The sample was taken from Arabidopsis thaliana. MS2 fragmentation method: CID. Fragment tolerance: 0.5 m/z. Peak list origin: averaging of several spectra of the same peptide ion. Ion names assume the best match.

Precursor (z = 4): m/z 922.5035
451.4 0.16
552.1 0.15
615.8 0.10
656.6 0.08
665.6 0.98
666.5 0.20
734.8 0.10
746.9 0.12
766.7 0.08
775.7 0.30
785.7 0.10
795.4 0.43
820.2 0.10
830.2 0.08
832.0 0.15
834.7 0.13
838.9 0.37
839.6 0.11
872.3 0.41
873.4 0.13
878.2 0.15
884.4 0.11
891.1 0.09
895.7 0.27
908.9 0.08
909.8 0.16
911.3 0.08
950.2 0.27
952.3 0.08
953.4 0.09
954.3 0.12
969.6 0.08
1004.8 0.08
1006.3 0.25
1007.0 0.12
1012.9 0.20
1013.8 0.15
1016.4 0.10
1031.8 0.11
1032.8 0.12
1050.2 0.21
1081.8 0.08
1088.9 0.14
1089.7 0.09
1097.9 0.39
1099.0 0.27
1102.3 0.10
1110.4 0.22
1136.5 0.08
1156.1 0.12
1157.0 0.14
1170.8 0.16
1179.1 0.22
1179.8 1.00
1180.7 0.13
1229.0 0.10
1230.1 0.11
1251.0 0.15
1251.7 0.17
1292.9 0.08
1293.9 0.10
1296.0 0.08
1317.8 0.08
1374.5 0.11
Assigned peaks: {"y1": 451.4, "y18^2+": 1097.9, "y19^2+": 1179.8, "b8": 1031.8, "b11^2+": 665.6, "b16^2+": 953.4, "b23^2+": 1317.8, "b24^2+": 1374.5}
Proposed sequence: [iTRAQ8plex]-VVSVGDGIAQVYGLNEIQAGEMVLFAN[Deamidated]GVK[iTRAQ8plex], 55%; or [iTRAQ8plex]-VVSVGDGIAQVYGLN[Deamidated]EIQAGEMVLFANGVK[iTRAQ8plex], 15%; or [iTRAQ8plex]-VVSVGDGIAQVYGLNEIQ[Deamidated]AGEMVLFANGVK[iTRAQ8plex], 15%
Source protein: ATP synthase subunit alpha, mitochondrial (ATPA, P92549)
Protein positions: 33-62